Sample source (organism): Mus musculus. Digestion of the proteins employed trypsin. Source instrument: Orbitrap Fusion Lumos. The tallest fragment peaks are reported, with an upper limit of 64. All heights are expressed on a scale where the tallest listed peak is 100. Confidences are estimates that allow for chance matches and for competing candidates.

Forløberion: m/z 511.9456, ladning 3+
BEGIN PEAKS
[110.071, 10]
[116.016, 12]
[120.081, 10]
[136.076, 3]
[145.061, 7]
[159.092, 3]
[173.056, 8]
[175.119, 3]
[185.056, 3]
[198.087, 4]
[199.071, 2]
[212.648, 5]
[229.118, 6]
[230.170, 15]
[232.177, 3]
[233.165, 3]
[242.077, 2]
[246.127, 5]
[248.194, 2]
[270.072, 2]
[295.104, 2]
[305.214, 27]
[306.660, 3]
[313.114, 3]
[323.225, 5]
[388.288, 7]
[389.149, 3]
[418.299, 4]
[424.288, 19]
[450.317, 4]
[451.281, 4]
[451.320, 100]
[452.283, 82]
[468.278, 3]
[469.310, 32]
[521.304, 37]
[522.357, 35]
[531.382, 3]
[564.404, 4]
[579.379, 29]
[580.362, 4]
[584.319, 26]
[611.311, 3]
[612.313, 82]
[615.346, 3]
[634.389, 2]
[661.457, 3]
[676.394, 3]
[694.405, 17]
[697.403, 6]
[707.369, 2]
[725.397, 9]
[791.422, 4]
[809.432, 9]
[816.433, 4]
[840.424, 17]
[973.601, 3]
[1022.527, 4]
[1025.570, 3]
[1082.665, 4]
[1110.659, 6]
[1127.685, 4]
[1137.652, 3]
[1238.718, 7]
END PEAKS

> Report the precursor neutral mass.
1532.815 Da, from (m/z − 1.00728) × 3.

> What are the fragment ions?
451.320: y1; 522.357: y2; 579.379: y3; 694.405: y4; 809.432: y5; 452.283: b1; 612.313: b2; 725.397: b3; 840.424: b4; 676.394: y4-H2O; 791.422: y5-H2O; 424.288: a1; 584.319: a2; 697.403: a3; 145.061: int. N[Deamidated]G-CO; 173.056: int. N[Deamidated]G; 229.118: int. LD; 389.149: int. C[Carbamidomethyl]LD; 120.081: immonium F; 305.214: tag ion

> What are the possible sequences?
1. [TMTpro]-FC[Carbamidomethyl]LDN[Deamidated]GAK[TMTpro]	99%